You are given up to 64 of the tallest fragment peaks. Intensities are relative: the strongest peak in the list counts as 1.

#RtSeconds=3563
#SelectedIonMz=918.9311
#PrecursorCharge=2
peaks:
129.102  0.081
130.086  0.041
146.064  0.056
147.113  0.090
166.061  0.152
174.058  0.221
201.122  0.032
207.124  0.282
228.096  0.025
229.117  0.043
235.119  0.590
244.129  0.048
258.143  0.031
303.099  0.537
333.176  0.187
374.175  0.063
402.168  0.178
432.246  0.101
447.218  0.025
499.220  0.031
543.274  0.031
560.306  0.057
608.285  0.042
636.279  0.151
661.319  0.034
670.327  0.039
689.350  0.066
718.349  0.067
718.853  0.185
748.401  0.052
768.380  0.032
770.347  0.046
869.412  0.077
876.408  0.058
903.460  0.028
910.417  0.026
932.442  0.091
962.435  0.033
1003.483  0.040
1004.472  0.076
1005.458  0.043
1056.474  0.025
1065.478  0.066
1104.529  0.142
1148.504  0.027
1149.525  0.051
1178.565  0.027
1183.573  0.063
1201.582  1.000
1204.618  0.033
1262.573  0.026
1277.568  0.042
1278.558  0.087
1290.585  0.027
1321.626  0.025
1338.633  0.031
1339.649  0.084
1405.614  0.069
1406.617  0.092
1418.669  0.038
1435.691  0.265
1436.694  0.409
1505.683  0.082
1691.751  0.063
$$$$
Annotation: 147.11 (y(1) +K), 333.18 (y(3) +GE), 432.25 (y(4) +V), 560.31 (y(5) +Q), 689.35 (y(6) +E), 932.44 (y(8) +GW), 1003.48 (y(9) +A), 1104.53 (y(10) +T), 1201.58 (y(11) +P), 1338.63 (y(12) +H), 1435.69 (y(13) +P), 718.35 (y(13)²⁺), 174.06 (b(1) +[Acetyl]-M), 303.10 (b(2) +E), 402.17 (b(3) +V), 499.22 (b(4) +P), 636.28 (b(5) +H), 962.44 (b(9)), 1148.50 (b(10) +W), 1277.57 (b(11) +E), 1405.61 (b(12) +Q), 129.10 (y(1)-H2O), 130.09 (y(1)-NH3), 258.14 (y(2)-H2O), 543.27 (y(5)-NH3), 1183.57 (y(11)-H2O), 1321.63 (y(12)-NH3), 1418.67 (y(13)-NH3), 146.06 (a(1)), 374.18 (a(3)), 608.29 (a(5)), 910.42 (prec-NH3²⁺), 201.12 (EV-CO internal), 207.12 (PH-CO internal), 229.12 (EV internal), 235.12 (PH internal), 1406.62 (b(12) 13C), 1436.69 (y(13) 13C)
Best match: [Acetyl]-MEVPHPTAGWEQVGEK
Match probability: 99%
PTMs: acetylation on the N-terminus | Elemental formula: C81H121N21O26S | Calculated monoisotopic mass: 1835.8512 Da | Share of listed intensity explained: 78% | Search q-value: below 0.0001 | Protein match: Probable vacuolar protein sorting-associated protein 16 homolog (SMACR_00085, A0A8S8ZK09) | Location: 2-17 | Protein's organism: Sordaria macrospora

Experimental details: Sample from Sordaria macrospora. Experimental condition: strain: R19027 (wild type); genotype: wild type; genome: PRJNA391581; material: mycelium; time: 7 days; medium: BMM liquid medium; method: trypsin digestion, pH 8. Digestion was done with trypsin.